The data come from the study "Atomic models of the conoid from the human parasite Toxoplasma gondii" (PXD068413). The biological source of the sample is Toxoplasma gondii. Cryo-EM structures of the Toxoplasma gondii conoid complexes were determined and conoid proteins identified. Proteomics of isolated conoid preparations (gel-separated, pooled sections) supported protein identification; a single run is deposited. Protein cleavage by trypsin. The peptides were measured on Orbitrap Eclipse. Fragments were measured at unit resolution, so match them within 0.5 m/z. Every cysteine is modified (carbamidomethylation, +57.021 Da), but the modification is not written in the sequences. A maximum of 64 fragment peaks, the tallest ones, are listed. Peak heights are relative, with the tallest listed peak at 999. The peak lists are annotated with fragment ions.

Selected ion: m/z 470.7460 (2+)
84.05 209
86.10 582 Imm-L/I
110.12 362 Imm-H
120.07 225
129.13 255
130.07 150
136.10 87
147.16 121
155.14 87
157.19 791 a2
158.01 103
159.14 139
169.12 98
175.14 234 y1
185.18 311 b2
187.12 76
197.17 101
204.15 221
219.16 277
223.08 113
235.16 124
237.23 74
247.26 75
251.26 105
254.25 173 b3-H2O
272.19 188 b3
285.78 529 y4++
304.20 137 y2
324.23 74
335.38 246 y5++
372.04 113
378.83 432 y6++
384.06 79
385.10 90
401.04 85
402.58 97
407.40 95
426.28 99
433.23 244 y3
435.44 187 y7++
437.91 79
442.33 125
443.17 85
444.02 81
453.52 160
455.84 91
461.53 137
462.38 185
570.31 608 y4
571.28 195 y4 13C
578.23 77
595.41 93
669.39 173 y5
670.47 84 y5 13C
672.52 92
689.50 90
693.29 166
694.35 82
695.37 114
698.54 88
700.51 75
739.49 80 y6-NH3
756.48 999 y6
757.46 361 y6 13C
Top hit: ALSVHEER
Chance of being right: 99%
Mods: none; Formula: C39H65N13O14; Theoretical neutral mass: 939.4774 Da; Bond coverage: 7 of 7; Protein: Uncharacterized protein (TGME49_211630, A0A125YSJ3); Protein positions: 58-65; Taxon: Toxoplasma gondii; Precursor neutral mass: 939.477 Da